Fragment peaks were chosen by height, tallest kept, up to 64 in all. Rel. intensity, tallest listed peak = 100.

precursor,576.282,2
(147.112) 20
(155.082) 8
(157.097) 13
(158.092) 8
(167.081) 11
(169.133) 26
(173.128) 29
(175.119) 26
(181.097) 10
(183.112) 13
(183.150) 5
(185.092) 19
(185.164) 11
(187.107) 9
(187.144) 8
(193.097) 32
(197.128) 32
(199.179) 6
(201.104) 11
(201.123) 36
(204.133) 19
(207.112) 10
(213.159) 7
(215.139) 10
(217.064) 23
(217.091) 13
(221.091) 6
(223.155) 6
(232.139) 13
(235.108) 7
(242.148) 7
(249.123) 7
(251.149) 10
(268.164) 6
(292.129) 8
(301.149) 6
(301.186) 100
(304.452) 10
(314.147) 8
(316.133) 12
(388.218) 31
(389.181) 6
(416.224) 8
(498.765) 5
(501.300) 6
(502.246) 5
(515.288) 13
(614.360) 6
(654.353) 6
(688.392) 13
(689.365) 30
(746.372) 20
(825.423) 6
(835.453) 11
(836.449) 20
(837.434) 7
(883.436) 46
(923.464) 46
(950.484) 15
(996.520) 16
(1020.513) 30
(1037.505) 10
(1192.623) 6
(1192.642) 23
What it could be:
1. MPSFGMLSPGK	secure, 99%
Mods: none
Calculated mass: 1150.5515 Da
Cleavages seen: 9 of 10
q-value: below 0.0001
Source protein: Protein AHNAK2 (AHNAK2, Q8IVF2)
Observed mass: 1150.549 Da
Order not fixed by the main ion series: G5-M6
Annotated peaks: 147.112 is y1+; 204.133 is y2+; 301.186 is y3+; 388.218 is y4+; 501.300 is y5+; 689.365 is y7+; 923.464 is y9+; 1020.513 is y10+; 316.133 is b3+; 187.107 is y2-NH3+; 242.148 is y5-H2O++; 502.246 is y10-NH3++; 201.104 is a2+; 292.129 is internal SFG; 389.181 is internal PSFG

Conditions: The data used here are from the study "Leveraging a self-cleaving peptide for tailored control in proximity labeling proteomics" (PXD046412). Organism(s): Homo sapiens. Sample conditions: material: cells; extract: streptavidin pull-down of biotinylated proteins. The protease used was trypsin. Instrument | Q Exactive HF. Charge deconvolution was applied to those fragments whose charge was readable.